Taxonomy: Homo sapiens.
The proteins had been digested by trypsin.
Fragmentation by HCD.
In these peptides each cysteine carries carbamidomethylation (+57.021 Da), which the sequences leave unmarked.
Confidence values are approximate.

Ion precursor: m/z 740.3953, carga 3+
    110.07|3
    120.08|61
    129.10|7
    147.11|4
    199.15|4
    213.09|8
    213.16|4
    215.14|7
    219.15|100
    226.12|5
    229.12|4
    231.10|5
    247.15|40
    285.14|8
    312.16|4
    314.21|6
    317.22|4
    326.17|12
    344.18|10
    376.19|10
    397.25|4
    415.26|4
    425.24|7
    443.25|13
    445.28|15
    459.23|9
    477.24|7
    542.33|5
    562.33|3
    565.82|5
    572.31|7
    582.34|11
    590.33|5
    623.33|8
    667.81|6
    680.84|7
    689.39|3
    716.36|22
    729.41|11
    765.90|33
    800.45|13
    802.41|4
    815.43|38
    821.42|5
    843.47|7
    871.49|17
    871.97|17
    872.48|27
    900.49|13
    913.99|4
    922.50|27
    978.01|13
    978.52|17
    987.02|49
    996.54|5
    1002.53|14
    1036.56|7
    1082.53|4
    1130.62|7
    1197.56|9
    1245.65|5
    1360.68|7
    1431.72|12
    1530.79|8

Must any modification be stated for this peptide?
No modification to report.

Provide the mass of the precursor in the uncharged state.
The expression (m/z − 1.00728) × 3 evaluates to 2218.164 Da.

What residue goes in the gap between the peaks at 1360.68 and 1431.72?
Difference 71.04, in line with alanine (A) (residue mass 71.04).

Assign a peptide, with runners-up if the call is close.
FVETLVVADDKMAAFHGAGLK, almost certain

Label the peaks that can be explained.
110.07 is Imm-H, 120.08 is Imm-F, 129.10 is y1-H2O, 147.11 is y1, 199.15 is int(VV), 213.09 is int(ET-H2O), 213.16 is int(LV), 215.14 is int(TL), 219.15 is a2, 229.12 is int(VE), 231.10 is int(ET), 247.15 is b2, 285.14 is int(FH), 314.21 is int(TLV), 317.22 is y3, 326.17 is int(ETL-H2O), 344.18 is int(ETL), 376.19 is b3, 443.25 is int(VETL), 445.28 is y5, 459.23 is b4-H2O, 477.24 is b4, 562.33 is a5, 565.82 is y11^2+, 572.31 is b5-H2O, 582.34 is y6, 590.33 is b5, 623.33 is y12^2+, 680.84 is y13^2+, 689.39 is b6, 716.36 is y14^2+, 729.41 is y7, 765.90 is y15^2+, 800.45 is y8, 815.43 is y16^2+, 871.49 is y9, 871.97 is y17^2+, 872.48 is y17^2+ isotope, 913.99 is y18-NH3^2+, 922.50 is y18^2+, 978.01 is y19-H2O^2+, 978.52 is y19-H2O^2+ isotope, 987.02 is y19^2+, 1002.53 is y10, 1036.56 is y20^2+, 1130.62 is y11, 1245.65 is y12, 1360.68 is y13, 1431.72 is y14, 1530.79 is y15

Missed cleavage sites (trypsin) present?
After K11; 1 in total.

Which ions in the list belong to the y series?
y1, y3, y5, y6, y7, y8, y9, y10, y11, y12, y13, y14, y15, y16, y17, y18, y19 and y20.